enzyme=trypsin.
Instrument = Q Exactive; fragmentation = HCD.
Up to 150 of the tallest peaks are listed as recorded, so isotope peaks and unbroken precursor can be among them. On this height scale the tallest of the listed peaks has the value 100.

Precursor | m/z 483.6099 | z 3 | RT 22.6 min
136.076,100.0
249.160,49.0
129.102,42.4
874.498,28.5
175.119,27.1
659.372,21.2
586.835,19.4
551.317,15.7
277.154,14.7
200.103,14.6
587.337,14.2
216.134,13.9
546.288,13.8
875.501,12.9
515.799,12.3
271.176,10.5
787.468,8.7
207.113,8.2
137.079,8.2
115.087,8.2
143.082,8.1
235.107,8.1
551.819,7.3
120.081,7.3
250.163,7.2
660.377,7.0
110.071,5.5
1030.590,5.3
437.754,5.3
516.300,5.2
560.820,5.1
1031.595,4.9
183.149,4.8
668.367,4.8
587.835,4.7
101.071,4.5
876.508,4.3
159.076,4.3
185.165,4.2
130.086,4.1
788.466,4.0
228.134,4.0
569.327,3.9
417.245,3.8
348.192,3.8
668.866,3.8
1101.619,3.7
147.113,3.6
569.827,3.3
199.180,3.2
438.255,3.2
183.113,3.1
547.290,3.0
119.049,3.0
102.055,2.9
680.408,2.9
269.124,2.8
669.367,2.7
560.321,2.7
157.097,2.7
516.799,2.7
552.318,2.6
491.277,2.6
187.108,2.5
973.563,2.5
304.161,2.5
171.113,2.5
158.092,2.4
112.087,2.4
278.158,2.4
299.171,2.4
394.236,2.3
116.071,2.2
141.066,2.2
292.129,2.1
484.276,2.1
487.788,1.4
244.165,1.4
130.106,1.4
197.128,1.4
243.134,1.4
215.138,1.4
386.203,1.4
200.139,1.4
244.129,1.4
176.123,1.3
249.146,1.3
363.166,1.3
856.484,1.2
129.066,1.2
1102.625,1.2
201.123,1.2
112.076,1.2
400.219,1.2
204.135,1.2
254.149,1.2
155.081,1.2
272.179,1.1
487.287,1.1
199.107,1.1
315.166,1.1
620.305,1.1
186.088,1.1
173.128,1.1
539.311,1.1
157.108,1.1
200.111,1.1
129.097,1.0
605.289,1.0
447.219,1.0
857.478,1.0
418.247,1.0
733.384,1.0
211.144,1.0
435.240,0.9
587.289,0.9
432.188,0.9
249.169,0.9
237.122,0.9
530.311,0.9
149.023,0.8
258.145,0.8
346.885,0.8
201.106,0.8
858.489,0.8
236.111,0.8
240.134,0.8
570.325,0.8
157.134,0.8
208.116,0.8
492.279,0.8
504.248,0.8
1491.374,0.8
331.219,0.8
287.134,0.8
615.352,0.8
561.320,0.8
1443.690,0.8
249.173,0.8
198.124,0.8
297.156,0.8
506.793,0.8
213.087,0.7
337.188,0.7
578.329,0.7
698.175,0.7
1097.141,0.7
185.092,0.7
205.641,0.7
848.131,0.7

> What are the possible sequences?
LYAAGVSKIEIER - almost certain

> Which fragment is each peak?
101.071 is int AG-CO, 102.055 is imm(E), 112.087 is imm(R-NH3), 115.087 is int AA-CO, 129.066 is int AG, 129.102 is int GV-CO, 130.106 is int GV-CO isotope, 136.076 is imm(Y), 137.079 is imm(Y) isotope, 143.082 is int AA, 157.097 is int GV, 157.108 is y1-H2O, 158.092 is y1-NH3, 175.119 is y1, 176.123 is y1 isotope, 187.108 is int VS, 198.124 is int SK-H2O, 200.103 is int AAG, 201.106 is int AAG isotope, 207.113 is int YA-CO, 208.116 is int YA-CO isotope, 215.138 is int IE-CO, 216.134 is int SK, 228.134 is int AGV, 235.107 is int YA, 236.111 is int YA isotope, 243.134 is int IE, 244.129 is int GVS, 249.160 is a2, 250.163 is a2 isotope, 277.154 is b2, 278.158 is b2 isotope, 287.134 is y2-NH3, 299.171 is int AAGV, 304.161 is y2, 315.166 is int AGVS, 348.192 is b3, 363.166 is int YAAG, 394.236 is y6++, 400.219 is y3-NH3, 417.245 is y3, 418.247 is y3 isotope, 437.754 is y7++, 438.255 is y7++ isotope, 487.287 is y8++, 506.793 is y9-H2O++, 515.799 is y9++, 516.300 is y9++ isotope, 516.799 is y9++ 2nd isotope, 546.288 is y4, 547.290 is y4 isotope, 551.317 is y10++, 551.819 is y10++ isotope, 552.318 is y10++ 2nd isotope, 586.835 is y11++, 587.337 is y11++ isotope, 587.835 is y11++ 2nd isotope, 659.372 is y5, 660.377 is y5 isotope, 668.367 is y12++, 668.866 is y12++ isotope, 669.367 is y12++ 2nd isotope, 787.468 is y6, 788.466 is y6 isotope, 856.484 is y7-H2O, 874.498 is y7, 875.501 is y7 isotope, 876.508 is y7 2nd isotope, 973.563 is y8, 1030.590 is y9, 1031.595 is y9 isotope, 1101.619 is y10, 1102.625 is y10 isotope

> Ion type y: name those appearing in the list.
y1, y2, y3, y4, y5, y6, y7, y8, y9, y10, y11 and y12.

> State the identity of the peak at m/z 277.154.
m/z: 277.154 | Ion: b2 | Description: the first 2 residues (LY), charge 1+